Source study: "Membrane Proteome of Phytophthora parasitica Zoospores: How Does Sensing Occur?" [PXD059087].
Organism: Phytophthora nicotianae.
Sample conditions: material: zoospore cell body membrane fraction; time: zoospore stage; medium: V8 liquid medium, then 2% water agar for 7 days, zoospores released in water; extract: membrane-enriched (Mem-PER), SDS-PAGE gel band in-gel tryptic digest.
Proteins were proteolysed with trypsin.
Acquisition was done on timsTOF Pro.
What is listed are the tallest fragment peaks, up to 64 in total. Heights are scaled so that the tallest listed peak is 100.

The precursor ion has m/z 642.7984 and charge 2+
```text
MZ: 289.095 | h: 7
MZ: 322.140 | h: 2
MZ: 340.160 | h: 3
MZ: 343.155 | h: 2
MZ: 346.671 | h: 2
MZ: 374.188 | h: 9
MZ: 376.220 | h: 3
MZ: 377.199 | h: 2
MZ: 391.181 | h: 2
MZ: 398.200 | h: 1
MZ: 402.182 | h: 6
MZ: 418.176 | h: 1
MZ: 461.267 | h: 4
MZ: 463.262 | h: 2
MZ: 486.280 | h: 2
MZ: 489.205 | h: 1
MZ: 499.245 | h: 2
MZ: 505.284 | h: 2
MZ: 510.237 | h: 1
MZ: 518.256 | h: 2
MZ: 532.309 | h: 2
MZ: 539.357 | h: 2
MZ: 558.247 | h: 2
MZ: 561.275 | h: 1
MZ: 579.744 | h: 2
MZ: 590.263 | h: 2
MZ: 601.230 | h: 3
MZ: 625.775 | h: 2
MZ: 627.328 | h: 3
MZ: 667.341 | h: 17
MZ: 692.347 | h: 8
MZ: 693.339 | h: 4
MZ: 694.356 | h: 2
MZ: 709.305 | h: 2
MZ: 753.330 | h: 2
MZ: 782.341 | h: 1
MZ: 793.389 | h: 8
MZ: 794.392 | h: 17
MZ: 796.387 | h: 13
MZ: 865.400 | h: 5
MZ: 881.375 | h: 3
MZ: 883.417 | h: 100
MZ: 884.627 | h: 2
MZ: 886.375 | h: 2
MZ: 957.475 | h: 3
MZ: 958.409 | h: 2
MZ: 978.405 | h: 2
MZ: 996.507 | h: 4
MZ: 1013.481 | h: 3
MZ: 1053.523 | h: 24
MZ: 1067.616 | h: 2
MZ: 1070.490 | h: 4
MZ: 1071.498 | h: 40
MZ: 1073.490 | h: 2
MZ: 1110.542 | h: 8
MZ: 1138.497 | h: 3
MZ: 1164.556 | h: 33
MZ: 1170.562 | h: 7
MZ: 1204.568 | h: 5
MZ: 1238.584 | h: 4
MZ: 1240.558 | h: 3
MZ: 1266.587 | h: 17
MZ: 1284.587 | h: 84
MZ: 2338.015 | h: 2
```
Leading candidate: C[+71.0371]GGISEYQSAAK (confidence 90%)
PTMs: propionamide on C1
Formula: C53H85N15O20S
Calculated mass: 1283.5816 Da
Precursor error: +0.5 ppm
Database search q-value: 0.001
Peak labels: 289.095 = b3, 374.188 = a4, 376.220 = y4, 402.182 = b4, 518.256 = y10-H2O²⁺, 667.341 = y6, 796.387 = y7, 865.400 = y8-H2O, 883.417 = y8, 978.405 = b9-H2O, 996.507 = y9, 1053.523 = y10, 1110.542 = y11, 1138.497 = b11, 1284.587 = p